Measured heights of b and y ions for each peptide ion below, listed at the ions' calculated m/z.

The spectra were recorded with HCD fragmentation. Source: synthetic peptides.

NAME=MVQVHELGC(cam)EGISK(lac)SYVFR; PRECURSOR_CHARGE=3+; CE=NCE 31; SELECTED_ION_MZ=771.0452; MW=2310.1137
               m/e  RelativeIntensity                Ion
========================================================
           1474.70                  4               y12+
           1353.63                  7               b12+
           1257.65                 61               y10+
           1240.54                 35               b11+
           1128.60                 92                y9+
           1071.58                 80                y8+
           1054.48                  5                b9+
            958.50               1000                y7+
            894.45                121                b8+
            871.47                258                y6+
            837.43                117                b7+
            724.34                146                b6+
            671.35                661                y5+
            629.33                 35              y10++
            620.78                 35              b11++
            595.30                 73                b5+
            584.32                154                y4+
            536.30                 20               y8++
            479.75                 69               y7++
            458.24                 31                b4+
            447.73                 10               b8++
            436.24                121               y6++
            421.26                171                y3+
            359.17                150                b3+
            322.19                169                y2+
            231.12                165                b2+
            175.12                269                y1+
$$$$

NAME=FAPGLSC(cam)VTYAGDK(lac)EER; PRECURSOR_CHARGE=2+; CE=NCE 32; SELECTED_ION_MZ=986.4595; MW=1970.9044
               m/e  RelativeIntensity                Ion
========================================================
           1656.75                 67               y14+
           1239.59                337               y10+
           1140.52               1000                y9+
           1039.47                703                y8+
            876.41                612                y7+
            834.88                188              b15++
            832.40                  9                b8+
            805.37                543                y6+
            748.35                 58                y5+
            733.33                 73                b7+
            633.32                427                y4+
            573.30                 41                b6+
            486.27                151                b5+
            433.20                 78                y3+
            373.19                128                b4+
            316.17                 11                b3+
            304.16                271                y2+
            219.11                137                b2+
            175.12                479                y1+
$$$$

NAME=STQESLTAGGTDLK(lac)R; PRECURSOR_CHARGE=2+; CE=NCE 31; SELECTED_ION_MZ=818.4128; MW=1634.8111
               m/e  RelativeIntensity                Ion
========================================================
           1319.68                 32               y12+
           1190.64                 73               y11+
           1103.61                 40               y10+
            990.52                169                y9+
            932.43                  3               b10+
            889.47                139                y8+
            875.41                  7                b9+
            818.44               1000                y7+
            761.42                 43                y6+
            747.35                 25                b7+
            731.36                 13              b14++
            724.37                  1              y13++
            704.39                  6                y5+
            646.30                  9                b6+
            603.35                 12                y4+
            552.31                 20              y10++
            533.22                 48                b5+
            488.32                 28                y3+
            446.19                 26                b4+
            445.24                  2               y8++
            375.24                 14                y2+
            189.09                 27                b2+
            175.12                 62                y1+
$$$$